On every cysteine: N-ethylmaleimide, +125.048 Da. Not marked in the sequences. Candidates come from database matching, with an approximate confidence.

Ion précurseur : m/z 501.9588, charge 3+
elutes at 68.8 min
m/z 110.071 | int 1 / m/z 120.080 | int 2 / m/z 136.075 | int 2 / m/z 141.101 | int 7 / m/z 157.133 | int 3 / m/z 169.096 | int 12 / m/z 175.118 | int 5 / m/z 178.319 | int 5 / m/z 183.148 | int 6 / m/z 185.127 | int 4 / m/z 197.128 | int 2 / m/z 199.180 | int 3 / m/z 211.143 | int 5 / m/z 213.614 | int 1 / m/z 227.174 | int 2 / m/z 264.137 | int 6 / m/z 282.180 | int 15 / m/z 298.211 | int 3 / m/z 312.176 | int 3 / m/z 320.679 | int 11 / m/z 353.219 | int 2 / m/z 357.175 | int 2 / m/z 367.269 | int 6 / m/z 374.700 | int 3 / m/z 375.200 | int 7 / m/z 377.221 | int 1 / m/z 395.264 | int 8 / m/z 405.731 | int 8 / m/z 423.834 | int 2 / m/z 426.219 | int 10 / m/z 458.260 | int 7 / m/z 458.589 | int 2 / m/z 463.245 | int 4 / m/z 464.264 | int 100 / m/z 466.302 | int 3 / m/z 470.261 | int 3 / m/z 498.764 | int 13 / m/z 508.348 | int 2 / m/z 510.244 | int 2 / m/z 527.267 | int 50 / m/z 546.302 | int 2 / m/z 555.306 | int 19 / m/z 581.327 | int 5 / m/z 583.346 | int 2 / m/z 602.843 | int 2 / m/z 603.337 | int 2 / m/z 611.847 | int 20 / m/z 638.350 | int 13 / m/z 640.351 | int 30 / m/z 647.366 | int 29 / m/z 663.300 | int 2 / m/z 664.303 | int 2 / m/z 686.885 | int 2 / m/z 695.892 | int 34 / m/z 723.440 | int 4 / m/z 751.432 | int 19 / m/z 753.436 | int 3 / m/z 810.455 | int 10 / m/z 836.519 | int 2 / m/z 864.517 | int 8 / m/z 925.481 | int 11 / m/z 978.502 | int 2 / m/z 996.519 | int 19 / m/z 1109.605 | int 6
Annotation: {"y1": 175.118, "y2": 312.176, "y3": 426.219, "y3^2": 213.614, "y4": 527.267, "y4^2": 264.137, "y5": 640.351, "y5^2": 320.679, "y6": 753.436, "y6^2": 377.221, "y7": 810.455, "y7^2": 405.731, "y8": 925.481, "y8^2": 463.245, "y9": 996.519, "y9^2": 498.764, "y10": 1109.605, "y10^2": 555.306, "y11^2": 611.847, "y12^2": 647.366, "y13^2": 695.892, "y13^3": 464.264, "b2": 211.143, "b3": 282.180, "b4": 395.264, "b5": 508.348, "b8": 751.432, "b9": 864.517, "y4-NH3": 510.244, "y9-H2O": 978.502, "y10-H2O^2": 546.302, "y11-H2O^2": 602.843, "y11-NH3^2": 603.337, "y13-H2O^2": 686.885, "a2": 183.148, "a4": 367.269, "a8": 723.440, "a9": 836.519, "PA-CO internal": 141.101, "AL-CO internal": 157.133, "PA internal": 169.096, "AL internal": 185.127, "LI-CO internal": 199.180, "LI internal": 227.174, "ALI internal": 298.211, "IAN[Deamidated]G internal": 357.175, "PALIA internal": 466.302, "PALIAN[Deamidated] internal": 581.327, "H immonium": 110.071}
Candidate: IPALIAN[Deamidated]GLITNHR
Conf.: 99%
Elemental formula: C67H114N20O19; Precursor mass error: -1.6 ppm; Matched intensity: 90%; Observed mass: 1502.855 Da; Order taken from the database: none

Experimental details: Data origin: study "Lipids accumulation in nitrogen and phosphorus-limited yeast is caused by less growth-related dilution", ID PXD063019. Species listed for the study: Yarrowia lipolytica and Rhodotorula toruloides. Sample conditions: strain: IFO0880; material: cells; method: label-free data-dependent acquisition, Orbitrap Fusion Lumos. The digestion used trypsin. For these spectra the fragmentation method was HCD.